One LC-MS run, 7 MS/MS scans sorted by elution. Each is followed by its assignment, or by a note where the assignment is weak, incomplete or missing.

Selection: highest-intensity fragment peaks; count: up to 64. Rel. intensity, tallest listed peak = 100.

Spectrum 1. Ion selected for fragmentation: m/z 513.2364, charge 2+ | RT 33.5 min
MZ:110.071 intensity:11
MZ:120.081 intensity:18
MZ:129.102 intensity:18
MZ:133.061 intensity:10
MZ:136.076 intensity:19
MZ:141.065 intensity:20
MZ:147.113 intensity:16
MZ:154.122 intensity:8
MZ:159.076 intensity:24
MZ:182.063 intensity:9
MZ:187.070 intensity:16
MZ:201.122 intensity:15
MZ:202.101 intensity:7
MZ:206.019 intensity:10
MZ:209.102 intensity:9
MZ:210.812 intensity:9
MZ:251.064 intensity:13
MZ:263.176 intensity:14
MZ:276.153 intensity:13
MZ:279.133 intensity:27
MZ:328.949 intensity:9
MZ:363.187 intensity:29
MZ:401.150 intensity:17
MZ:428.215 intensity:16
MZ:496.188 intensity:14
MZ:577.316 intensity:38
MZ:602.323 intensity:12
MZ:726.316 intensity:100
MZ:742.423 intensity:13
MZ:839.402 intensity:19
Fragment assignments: 147.11 (y1), 276.15 (y2), 363.19 (y3), 577.32 (y5), 726.32 (y6), 839.40 (y7), 187.07 (b2), 129.10 (y1-18), 159.08 (a2), 201.12 (internal LS)
Best hit: ADIC[+45.9877]TLSEK
Certainty: confident
Molecular formula: C41H72N10O16S2
Protein: Albumin (ALB, P02768)
Location: 535-543
Protein's organism: Homo sapiens

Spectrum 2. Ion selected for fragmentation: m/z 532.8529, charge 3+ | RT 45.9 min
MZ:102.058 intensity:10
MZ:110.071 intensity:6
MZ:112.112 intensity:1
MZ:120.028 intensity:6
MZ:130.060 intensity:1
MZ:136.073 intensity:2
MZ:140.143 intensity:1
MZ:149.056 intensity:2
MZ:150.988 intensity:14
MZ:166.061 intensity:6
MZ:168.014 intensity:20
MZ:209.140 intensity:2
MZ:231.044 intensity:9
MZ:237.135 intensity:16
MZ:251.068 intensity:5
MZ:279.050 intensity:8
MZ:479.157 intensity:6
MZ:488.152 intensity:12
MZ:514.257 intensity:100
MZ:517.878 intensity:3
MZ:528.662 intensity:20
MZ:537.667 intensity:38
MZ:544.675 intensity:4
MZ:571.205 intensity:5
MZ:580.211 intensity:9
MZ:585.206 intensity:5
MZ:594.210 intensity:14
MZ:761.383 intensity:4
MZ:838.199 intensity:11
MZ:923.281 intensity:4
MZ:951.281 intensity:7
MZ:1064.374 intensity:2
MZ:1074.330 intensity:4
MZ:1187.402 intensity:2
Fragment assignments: 168.01 (y1), 237.14 (b2), 1074.33 (b9), 537.67 (b9^2), 1187.40 (b10), 594.21 (b10^2), 279.05 (y2-18), 528.66 (b9-18^2), 585.21 (b10-18^2), 209.14 (a2), 110.07 (immonium H)
Best hit: VHTEC[+45.9877]C[+45.9877]HGDLLEC[+45.9877]
Certainty: leaning

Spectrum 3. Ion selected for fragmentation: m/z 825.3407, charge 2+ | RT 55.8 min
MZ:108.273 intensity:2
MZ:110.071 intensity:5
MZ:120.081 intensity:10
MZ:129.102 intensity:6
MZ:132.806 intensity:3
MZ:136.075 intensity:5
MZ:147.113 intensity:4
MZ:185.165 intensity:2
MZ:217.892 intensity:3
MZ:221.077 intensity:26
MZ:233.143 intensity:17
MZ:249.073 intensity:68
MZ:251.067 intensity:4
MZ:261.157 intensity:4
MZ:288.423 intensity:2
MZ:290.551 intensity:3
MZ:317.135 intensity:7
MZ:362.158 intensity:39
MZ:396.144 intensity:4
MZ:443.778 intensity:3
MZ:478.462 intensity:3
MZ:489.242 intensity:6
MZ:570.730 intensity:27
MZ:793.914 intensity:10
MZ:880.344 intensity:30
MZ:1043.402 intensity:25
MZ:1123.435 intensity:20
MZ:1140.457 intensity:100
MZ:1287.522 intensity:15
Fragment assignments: 147.11 (y1), 261.16 (y2), 489.24 (y5), 880.34 (y9), 1043.40 (y10), 1140.46 (y11), 570.73 (y11^2), 1287.52 (y12), 249.07 (b2), 362.16 (b3), 129.10 (y1-18), 1123.44 (y11-17), 221.08 (a2), 120.08 (immonium F), 136.08 (immonium Y)
Best hit: C[+45.9877]VLFPYGGC[+45.9877]QGNGNK picked at isotope +1
Certainty: confident
Molecular formula: C69H105N19O20S4
Protein: Protein AMBP (AMBP, P02760)
Location: 312-326
Protein's organism: Homo sapiens

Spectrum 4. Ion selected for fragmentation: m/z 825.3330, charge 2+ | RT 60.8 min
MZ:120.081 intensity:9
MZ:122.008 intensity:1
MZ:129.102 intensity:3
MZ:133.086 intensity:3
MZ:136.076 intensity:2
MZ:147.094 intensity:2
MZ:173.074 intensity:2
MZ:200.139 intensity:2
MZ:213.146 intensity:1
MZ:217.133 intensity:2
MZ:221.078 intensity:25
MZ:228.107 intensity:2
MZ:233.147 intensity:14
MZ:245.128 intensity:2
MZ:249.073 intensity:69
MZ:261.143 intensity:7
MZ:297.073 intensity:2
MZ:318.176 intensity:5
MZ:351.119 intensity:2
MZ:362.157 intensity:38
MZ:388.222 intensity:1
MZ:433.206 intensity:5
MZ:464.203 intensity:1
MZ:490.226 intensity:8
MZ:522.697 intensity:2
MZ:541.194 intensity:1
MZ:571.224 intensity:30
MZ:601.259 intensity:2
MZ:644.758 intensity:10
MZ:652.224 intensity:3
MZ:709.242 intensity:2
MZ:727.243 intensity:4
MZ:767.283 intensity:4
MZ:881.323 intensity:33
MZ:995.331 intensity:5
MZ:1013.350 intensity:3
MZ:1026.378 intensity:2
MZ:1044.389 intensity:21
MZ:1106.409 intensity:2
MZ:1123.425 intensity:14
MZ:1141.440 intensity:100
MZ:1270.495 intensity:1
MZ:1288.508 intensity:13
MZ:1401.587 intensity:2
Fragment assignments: 318.18 (y3), 433.21 (y4), 490.23 (y5), 767.28 (y7), 881.32 (y9), 1044.39 (y10), 522.70 (y10^2), 1141.44 (y11), 571.22 (y11^2), 1288.51 (y12), 644.76 (y12^2), 1401.59 (y13), 249.07 (b2), 362.16 (b3), 129.10 (y1-18), 601.26 (y6-17), 122.01 (a1), 221.08 (a2), 217.13 (internal FP-28), 245.13 (internal FP), 652.22 (internal PYGGC[+45.9877]Q), 120.08 (immonium F), 136.08 (immonium Y)
Best hit: C[+45.9877]VLFPYGGC[+45.9877]QGN[+0.9840]GNK
Certainty: confident
Molecular formula: C69H104N18O21S4
Protein: Protein AMBP (AMBP, P02760)
Location: 312-326
Protein's organism: Homo sapiens

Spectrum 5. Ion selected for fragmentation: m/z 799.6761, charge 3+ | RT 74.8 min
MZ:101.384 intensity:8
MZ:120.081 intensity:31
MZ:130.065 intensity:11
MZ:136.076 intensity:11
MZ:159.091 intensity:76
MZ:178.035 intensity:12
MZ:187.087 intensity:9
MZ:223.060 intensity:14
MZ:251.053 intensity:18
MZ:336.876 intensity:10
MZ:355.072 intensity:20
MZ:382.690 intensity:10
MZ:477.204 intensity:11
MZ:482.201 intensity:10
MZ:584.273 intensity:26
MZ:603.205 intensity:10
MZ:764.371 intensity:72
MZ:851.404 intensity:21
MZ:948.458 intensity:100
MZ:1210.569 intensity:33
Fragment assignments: 764.37 (y8), 382.69 (y8^2), 851.40 (y9), 948.46 (y10), 251.05 (b2), 223.06 (a2), 120.08 (immonium F), 159.09 (immonium W)
Best hit: C[+45.9877]TWTTWFDVDFPSPGPHGGDK picked at isotope +1
Certainty: fairly confident
Molecular formula: C109H146N26O32S2
Protein: Mucin-5AC (MUC5AC, P98088)
Location: 2120-2140
Protein's organism: Homo sapiens

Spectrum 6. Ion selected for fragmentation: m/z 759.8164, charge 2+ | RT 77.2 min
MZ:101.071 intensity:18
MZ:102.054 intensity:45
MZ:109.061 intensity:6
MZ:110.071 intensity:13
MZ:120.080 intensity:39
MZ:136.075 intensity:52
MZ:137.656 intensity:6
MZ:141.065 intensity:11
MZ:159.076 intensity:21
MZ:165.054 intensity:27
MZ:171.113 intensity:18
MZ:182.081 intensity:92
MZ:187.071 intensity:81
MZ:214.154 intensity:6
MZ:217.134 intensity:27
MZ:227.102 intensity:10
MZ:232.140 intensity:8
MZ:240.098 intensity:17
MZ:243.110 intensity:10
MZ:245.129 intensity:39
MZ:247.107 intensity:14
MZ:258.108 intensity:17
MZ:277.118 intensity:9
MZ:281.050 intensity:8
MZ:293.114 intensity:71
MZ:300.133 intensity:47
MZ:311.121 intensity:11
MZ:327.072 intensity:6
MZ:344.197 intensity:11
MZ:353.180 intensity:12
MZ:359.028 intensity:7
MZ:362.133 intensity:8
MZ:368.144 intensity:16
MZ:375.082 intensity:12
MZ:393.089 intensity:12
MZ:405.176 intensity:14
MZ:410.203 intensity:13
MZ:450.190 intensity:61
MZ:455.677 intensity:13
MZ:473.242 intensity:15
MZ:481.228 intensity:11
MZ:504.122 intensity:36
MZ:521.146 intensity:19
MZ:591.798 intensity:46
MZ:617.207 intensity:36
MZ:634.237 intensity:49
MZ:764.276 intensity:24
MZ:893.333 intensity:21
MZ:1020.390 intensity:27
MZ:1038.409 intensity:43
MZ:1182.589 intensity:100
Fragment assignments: 182.08 (y1), 311.12 (y2), 368.14 (y3), 481.23 (y4), 243.11 (b2), 521.15 (b4), 634.24 (b5), 1038.41 (b8), 293.11 (y2-18), 375.08 (b3-17), 504.12 (b4-17), 617.21 (b5-17), 764.28 (b6-17), 893.33 (b7-17), 1020.39 (b8-18), 101.07 (a1), 159.08 (internal GE-28), 171.11 (internal LG), 187.07 (internal GE), 240.10 (internal EQ-18), 258.11 (internal EQ), 277.12 (internal FE), 393.09 (internal NC[+45.9877]E), 405.18 (internal FEQ), 102.05 (immonium E), 120.08 (immonium F), 136.08 (immonium Y)
Best hit: QNC[+45.9877]ELFEQLGEY
Certainty: confident
Molecular formula: C65H95N15O23S2
Protein: Albumin (ALB, P02768)
Location: 414-425
Protein's organism: Homo sapiens

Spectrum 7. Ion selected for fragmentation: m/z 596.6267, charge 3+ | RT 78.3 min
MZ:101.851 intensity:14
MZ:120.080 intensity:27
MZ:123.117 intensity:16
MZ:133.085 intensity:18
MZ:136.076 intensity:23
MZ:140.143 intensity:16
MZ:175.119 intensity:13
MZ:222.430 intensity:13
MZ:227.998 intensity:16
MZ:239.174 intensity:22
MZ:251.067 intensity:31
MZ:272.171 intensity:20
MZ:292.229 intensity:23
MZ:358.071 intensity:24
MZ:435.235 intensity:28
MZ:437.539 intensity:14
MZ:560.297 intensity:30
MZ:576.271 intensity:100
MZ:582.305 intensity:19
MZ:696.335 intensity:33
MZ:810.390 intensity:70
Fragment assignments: 175.12 (y1), 272.17 (y2), 435.24 (y3), 582.31 (y4), 810.39 (y6), 120.08 (immonium F), 136.08 (immonium Y)
Best hit: SGTASVVC[+45.9877]LLNNFYPR picked at isotope +1
Certainty: fairly confident
Molecular formula: C78H123N21O23S2

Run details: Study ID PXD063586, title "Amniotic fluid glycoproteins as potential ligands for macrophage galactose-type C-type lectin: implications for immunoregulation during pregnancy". The specimen is from Homo sapiens. The study tests whether human amniotic fluid glycoproteins bind the macrophage galactose-type C-type lectin (MGL, CLEC10A), a possible immunoregulatory route during pregnancy. Amniotic fluid proteins were isolated by MGL pull-down and by the GalNAc-binding lectins WFL and VVL, and identified by LC-MS/MS. MGL-isolated proteins were also separated by gel into fractions. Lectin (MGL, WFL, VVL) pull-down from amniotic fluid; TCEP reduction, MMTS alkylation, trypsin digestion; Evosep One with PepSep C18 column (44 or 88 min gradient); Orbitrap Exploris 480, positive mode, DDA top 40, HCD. Experimental condition: material: amniotic fluid. Proteins were digested with trypsin. Data were collected on Orbitrap Exploris 480.